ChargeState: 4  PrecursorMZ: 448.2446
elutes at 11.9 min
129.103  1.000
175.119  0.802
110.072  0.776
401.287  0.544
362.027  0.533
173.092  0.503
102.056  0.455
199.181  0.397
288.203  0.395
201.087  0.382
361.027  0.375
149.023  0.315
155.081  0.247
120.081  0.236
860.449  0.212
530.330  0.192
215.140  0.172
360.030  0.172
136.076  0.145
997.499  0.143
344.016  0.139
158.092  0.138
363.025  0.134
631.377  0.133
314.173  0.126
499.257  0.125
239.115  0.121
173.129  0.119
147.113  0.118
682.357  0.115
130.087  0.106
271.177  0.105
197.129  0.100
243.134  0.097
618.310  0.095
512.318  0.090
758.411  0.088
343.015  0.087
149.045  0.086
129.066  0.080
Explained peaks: y1+ +R (175.119) | y2+ +I (288.203) | y3+ +L (401.287) | y4+ +E (530.330) | y5+ +T (631.377) | y7+ +ND (860.449) | y8+ +H (997.499) | y8++ (499.257) | y10++ +TH (618.310) | y11++ +K (682.357) | b2+ +AE (201.087) | b3+ +L (314.173) | y1-NH3+ (158.092) | y2-NH3+ (271.177) | y4-H2O+ (512.318) | a2+ (173.092) | EL-CO internal (215.140) | TH internal (239.115) | EL internal (243.134) | imm(E) (102.056) | imm(H) (110.072)
Best match: AELIKTHHNDTELIR (prob. 99%)
Modified residues: none | Error: +0.6 ppm | Intensity explained: 56% | Bond coverage: 11 of 14 | From protein: GMP synthase [glutamine-hydrolyzing] (GMPS, P49915) | Position in protein: 385-399 | Taxon: Homo sapiens | Neutral mass: 1788.949 Da

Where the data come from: organism=Homo sapiens. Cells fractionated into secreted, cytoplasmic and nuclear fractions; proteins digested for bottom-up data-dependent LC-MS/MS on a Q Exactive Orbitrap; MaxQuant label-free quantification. Experimental condition: material: primary fibroblasts; treatment: untreated control; extract: cytoplasmic fraction; method: LC-MS/MS data-dependent, Q Exactive, label-free. enzyme=trypsin. These are HCD spectra.